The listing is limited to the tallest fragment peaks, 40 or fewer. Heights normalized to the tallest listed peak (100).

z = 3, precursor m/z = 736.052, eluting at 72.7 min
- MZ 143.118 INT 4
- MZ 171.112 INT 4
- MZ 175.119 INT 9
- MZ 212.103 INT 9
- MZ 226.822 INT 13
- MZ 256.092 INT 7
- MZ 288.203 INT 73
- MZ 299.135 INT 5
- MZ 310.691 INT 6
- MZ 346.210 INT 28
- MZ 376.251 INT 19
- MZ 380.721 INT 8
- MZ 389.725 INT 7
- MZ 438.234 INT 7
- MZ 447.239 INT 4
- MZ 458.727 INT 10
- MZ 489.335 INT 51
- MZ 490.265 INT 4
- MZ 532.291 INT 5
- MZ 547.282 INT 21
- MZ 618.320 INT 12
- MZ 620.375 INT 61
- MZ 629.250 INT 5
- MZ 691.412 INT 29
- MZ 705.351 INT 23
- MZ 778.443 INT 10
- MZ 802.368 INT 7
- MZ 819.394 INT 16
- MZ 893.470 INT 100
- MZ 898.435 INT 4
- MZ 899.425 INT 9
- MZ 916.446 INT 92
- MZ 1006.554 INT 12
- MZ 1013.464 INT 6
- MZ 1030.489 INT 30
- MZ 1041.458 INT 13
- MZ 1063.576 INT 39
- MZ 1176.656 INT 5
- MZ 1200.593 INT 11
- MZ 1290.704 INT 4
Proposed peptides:
1. [+304.2071]-AIMASDLGLNPNSAGSDIR	99%
Modifications: a TMTpro tag on the N-terminus
Theoretical neutral mass: 2205.1384 Da
Matched intensity: 87%
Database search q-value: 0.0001
Neutral mass: 2205.134 Da
Ions assigned: 175.119 y1 +R, 288.203 y2 +I, 490.265 y4 +SD, 547.282 y5 +G, 618.320 y6 +A, 705.351 y7 +S, 819.394 y8 +N, 916.446 y9 +P, 458.727 y9^2, 1030.489 y10 +N, 1200.593 y12 +GL, 376.251 b1 +[+304.2071]-A, 489.335 b2 +I, 620.375 b3 +M, 691.412 b4 +A, 778.443 b5 +S, 893.470 b6 +D, 1006.554 b7 +L, 1063.576 b8 +G, 1176.656 b9 +L, 1290.704 b10 +N, 802.368 y8-NH3, 898.435 y9-H2O, 899.425 y9-NH3, 1013.464 y10-NH3, 143.118 internal LG-CO, 171.112 internal LG, 212.103 internal NP, 299.135 internal PNS

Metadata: enzyme=trypsin. Analysis was carried out on Orbitrap Fusion Lumos.